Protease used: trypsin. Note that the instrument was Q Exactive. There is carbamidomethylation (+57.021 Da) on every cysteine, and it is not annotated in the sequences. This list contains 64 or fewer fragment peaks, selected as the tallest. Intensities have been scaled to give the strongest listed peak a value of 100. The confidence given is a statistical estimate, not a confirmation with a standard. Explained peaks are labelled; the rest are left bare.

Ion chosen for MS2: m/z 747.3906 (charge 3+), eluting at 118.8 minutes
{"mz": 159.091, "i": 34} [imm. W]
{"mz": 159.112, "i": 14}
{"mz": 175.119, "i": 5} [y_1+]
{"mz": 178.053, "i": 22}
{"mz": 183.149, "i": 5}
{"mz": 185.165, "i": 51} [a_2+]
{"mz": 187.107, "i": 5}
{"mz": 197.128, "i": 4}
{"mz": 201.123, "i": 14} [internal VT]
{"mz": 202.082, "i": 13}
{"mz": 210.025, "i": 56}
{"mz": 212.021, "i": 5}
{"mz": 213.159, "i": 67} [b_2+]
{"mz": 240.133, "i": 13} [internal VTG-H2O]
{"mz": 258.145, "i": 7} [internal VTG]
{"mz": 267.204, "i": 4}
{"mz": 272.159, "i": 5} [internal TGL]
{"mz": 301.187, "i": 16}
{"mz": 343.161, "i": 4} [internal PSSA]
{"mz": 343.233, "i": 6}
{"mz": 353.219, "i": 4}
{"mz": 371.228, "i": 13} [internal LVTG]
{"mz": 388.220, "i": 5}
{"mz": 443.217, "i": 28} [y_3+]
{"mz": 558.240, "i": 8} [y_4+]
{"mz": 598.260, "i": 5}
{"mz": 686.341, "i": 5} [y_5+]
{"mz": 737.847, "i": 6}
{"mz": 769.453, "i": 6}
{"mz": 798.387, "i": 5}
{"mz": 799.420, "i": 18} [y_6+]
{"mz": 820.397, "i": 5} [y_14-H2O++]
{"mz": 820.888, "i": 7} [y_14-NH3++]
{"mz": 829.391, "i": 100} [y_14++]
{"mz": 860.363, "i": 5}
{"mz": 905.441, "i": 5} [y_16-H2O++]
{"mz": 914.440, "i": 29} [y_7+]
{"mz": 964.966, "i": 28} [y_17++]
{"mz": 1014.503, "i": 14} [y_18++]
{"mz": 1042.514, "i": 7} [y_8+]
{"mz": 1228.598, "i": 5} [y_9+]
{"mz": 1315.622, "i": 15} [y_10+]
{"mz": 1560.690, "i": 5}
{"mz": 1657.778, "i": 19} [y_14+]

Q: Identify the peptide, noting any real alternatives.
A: VLVTGLPSSASWQDLKDHMR
ID confidence: 99%

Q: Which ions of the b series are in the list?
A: b2.

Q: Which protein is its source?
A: Serine/arginine-rich-splicing factor SR34 (SR34, O22315), residues 121 to 140 (not unique: other genes encoding it, 5).

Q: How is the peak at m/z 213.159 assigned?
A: Peak m/z 213.159 -> b_2+: the first 2 residues (VL), charge 1+.